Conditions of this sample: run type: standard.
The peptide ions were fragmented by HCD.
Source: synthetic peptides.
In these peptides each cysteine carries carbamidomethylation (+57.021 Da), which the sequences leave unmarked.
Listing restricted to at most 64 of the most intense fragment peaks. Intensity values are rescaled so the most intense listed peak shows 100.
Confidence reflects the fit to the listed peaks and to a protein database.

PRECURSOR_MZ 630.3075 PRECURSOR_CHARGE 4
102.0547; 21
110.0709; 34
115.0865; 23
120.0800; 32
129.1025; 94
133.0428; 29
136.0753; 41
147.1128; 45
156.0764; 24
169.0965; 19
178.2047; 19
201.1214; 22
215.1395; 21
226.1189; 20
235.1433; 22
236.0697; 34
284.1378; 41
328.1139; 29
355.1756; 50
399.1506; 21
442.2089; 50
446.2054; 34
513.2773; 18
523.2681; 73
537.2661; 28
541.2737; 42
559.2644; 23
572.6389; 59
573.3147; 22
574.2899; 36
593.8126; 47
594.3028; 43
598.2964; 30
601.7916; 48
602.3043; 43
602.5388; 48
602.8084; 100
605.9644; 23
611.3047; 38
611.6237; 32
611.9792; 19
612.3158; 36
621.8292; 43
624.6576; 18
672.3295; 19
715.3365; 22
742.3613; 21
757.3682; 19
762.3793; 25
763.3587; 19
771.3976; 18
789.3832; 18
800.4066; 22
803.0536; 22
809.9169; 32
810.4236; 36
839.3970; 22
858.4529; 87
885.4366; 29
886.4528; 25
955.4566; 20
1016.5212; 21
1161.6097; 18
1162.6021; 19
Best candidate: QSEAADSNPSELKYLGLDTHSQK
Assignment confidence: high
Mods: none
Elemental formula: C106H168N30O41
Error: +1.0 ppm
Intensity explained: 29%
Bonds covered: 8 of 22
Precursor neutral mass: 2517.201 Da
Residues whose order the peaks leave open: S2-A5, D6-N8, S10-K13, Y14-L15, G16-L17, D18-Q22
Assignments:
102.05  E immonium
110.07  H immonium
129.10  y1-H2O
136.08  Y immonium
147.11  y1
328.11  b3-NH3
399.15  b4-NH3
572.64  y15+++
598.30  y22++++
715.34  y6
809.92  y14++
810.42  y7-H2O
858.45  y15++
885.44  y8
1016.52  y18++
1161.61  y10